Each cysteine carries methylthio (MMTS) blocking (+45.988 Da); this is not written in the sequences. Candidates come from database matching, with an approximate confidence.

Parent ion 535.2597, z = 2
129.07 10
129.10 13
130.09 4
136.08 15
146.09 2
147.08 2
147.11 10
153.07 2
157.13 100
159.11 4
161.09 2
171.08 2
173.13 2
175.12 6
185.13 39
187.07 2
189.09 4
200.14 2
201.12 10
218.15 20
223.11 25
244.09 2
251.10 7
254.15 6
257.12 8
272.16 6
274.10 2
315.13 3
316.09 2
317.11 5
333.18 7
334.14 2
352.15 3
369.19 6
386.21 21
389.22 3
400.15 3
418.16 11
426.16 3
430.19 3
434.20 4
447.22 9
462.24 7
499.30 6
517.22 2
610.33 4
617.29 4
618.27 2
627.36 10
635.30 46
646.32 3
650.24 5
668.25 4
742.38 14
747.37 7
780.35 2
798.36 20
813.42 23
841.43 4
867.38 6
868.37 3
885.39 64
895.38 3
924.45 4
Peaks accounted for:
157.13: a2
885.39: y8
635.30: y6
185.13: b2
223.11: int(SY-28)
218.15: y2
798.36: y7
136.08: Y immonium
129.10: y1-18
418.16: int(TSND)
147.11: y1
201.12: y2-17
447.22: y4
251.10: int(SY)
333.18: y3
867.38: y8-18
272.16: b3
254.15: b3-18
317.11: int(SND)
434.20: y8-18^2
189.09: int(TS)
617.29: y6-18
130.09: y1-17
352.15: int(SYT)
868.37: y8-17
430.19: y4-17
517.22: y5-17
780.35: y7-18
187.07: int(DA)
618.27: y6-17
171.08: int(TS-18)
161.09: int(TS-28)
200.14: y2-18
334.14: int(SYT-18)
Shortlist:
#1 ALSYTSNDAK 99%
PTMs: none; Chemical formula: C45H72N12O18; Calculated mass: 1068.5088 Da; Intensity explained: 73%; Bonds covered: 7 of 9; Observed mass: 1068.505 Da

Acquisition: Sample from Marchantia polymorpha. Proteolysis was carried out with trypsin. Fragment spectra were generated by HCD and measured on Orbitrap Exploris 480.